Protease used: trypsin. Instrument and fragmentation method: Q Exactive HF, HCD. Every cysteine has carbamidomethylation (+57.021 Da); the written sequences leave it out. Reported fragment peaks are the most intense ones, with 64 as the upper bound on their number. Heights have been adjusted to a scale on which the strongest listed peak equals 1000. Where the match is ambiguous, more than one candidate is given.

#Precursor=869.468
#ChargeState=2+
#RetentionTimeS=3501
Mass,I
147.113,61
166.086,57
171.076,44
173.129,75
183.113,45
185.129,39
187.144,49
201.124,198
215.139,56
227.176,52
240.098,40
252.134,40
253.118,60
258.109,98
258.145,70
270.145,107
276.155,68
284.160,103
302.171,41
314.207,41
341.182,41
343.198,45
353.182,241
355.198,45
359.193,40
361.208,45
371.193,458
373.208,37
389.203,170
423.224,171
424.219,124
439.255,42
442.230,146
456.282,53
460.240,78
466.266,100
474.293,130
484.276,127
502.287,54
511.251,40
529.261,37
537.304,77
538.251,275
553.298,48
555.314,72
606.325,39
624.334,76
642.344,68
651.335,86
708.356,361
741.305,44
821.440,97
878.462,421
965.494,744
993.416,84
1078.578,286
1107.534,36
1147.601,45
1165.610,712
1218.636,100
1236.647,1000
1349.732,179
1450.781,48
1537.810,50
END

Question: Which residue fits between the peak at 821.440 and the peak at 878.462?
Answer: The separation is 57.022, consistent with glycine (G) at residue mass 57.021.

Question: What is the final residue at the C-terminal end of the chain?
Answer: Lysine, i.e. K.

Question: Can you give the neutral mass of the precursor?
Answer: That works out to 1736.921 Da: (m/z − 1.00728) × 2.

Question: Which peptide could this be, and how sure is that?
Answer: LSSTIASLSGLGIDFEK
Confidence in the match: 0.99

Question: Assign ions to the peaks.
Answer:
ion	m/z
y1	147.113
a2	173.129
b2-H2O	183.113
internal-IA	185.129
internal-TI-CO	187.144
b2	201.124
internal-TI	215.139
y2-H2O	258.145
b3-H2O	270.145
y2	276.155
internal-STI-H2O	284.160
internal-STI	302.171
internal-ASLS	359.193
a4	361.208
b4-H2O	371.193
internal-STIA	373.208
b4	389.203
y3	423.224
a5	474.293
b5-H2O	484.276
b5	502.287
y4	538.251
b6-H2O	555.314
b7-H2O	642.344
y5	651.335
y6	708.356
y7	821.440
y8	878.462
y9	965.494
y10	1078.578
y11-H2O	1147.601
y11	1165.610
y12-H2O	1218.636
y12	1236.647
y13	1349.732
y14	1450.781
y15	1537.810

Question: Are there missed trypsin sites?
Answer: Count: 0.

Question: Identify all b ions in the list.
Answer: b2, b4 and b5.

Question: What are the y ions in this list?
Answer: y1, y2, y3, y4, y5, y6, y7, y8, y9, y10, y11, y12, y13, y14 and y15.